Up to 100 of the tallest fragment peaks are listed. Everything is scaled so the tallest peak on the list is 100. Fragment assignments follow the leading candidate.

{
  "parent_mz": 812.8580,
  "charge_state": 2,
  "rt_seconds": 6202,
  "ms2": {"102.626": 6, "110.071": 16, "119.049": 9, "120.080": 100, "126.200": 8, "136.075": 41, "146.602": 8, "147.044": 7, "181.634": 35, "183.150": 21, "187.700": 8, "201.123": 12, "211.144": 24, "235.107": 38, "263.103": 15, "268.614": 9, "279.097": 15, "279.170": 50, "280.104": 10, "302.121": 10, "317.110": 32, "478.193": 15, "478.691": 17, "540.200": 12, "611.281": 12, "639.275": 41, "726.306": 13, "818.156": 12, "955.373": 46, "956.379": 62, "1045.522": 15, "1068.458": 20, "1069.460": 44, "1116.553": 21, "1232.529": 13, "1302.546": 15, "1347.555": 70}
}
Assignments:
imm. H: 110.071
imm. F: 120.080
imm. Y: 136.075
y2+: 279.170
SND internal: 317.110
b9++: 478.193
b9++ 13C: 478.691
b5+: 540.200
a6+: 611.281
b6+: 639.275
b7+: 726.306
b9+: 955.373
b10+: 1068.458
Best match: HDETGVSNDLYDFL
Assignment confidence: fairly confident, 90%
Could also be: n/a
Modifications: none
Chemical formula: C71H101N17O27
Calculated monoisotopic mass: 1623.7053 Da
Precursor mass error: -2.4 ppm
Bond coverage: 6 of 13
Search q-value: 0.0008
Stretches of unproven order: H1-G5, N8-D9, Y11-D12, F13-L14

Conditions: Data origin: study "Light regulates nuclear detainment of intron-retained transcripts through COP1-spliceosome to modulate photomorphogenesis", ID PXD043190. The sample under study is from Arabidopsis thaliana. The sample: genotype: DCS2 overexpression (YFP tag); treatment: immunoprecipitation bait DCS2 (YFP tag). The peptides come from proteins digested with trypsin. For these measurements the instrument was Orbitrap Fusion and fragmentation was done by HCD.